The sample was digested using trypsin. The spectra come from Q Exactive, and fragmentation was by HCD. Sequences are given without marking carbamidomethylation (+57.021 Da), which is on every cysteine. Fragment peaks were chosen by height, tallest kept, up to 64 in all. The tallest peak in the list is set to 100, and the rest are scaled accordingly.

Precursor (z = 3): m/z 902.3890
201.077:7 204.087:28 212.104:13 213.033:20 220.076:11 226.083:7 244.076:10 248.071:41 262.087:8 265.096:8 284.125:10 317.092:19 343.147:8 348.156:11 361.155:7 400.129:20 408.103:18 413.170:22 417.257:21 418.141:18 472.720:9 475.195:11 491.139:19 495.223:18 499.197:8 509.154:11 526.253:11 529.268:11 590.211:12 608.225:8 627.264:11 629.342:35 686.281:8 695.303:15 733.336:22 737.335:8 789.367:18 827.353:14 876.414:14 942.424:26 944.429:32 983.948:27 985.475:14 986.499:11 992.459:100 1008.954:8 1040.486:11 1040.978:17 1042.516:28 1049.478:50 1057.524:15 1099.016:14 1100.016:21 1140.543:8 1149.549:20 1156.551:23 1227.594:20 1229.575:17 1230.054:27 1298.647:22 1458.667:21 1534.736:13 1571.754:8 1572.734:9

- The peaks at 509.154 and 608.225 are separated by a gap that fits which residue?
  The spacing of 99.071 matches valine (V), whose residue mass is 99.068.

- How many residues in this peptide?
  24 residues.

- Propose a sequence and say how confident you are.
  SCCTVNPGEELCAANGPVCPDRNK (0.99)

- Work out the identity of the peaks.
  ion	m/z
int NP	212.104
a2	220.076
int CT-18	244.076
b2	248.071
int CT	262.087
int PGE	284.125
int CTV-18	343.147
int CTV	361.155
b3	408.103
int PGEE	413.170
y3	417.257
b4-18	491.139
b4	509.154
int PGEEL	526.253
b5-18	590.211
b5	608.225
y5	629.342
int PGEELC	686.281
y6	789.367
y18-17(2+)	983.948
y18(2+)	992.459
y19-18(2+)	1040.486
y19-17(2+)	1040.978
y9	1042.516
y19(2+)	1049.478
y20(2+)	1099.016
y21-18(2+)	1140.543
y21(2+)	1149.549
y10	1156.551
y11	1227.594
y22(2+)	1229.575
y12	1298.647
y13	1458.667
y14	1571.754